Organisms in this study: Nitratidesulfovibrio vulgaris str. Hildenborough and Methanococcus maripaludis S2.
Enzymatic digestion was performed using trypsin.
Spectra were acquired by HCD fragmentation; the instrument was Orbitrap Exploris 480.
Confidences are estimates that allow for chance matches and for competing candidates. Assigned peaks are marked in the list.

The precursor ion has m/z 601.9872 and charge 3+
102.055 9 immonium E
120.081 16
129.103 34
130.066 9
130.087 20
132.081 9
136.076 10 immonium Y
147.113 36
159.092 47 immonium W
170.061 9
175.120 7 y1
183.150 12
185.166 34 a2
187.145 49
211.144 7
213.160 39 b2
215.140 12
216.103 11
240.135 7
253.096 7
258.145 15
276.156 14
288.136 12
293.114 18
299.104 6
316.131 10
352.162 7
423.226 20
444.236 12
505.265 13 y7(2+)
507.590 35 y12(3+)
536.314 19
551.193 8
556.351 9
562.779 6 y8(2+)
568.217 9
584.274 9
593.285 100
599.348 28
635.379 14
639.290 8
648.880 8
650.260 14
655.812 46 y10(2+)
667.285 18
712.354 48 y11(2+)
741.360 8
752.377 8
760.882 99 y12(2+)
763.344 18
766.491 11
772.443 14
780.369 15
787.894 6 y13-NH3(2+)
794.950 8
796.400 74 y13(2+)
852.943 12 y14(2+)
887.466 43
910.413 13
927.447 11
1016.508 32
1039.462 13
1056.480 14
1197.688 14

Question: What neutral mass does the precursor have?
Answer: Neutral mass = 3 × (m/z − 1.00728) = 1802.940 Da.

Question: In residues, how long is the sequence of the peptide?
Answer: It has 15 residues.

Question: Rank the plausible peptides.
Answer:
1. VLAPLGEDESIRYWR [99%]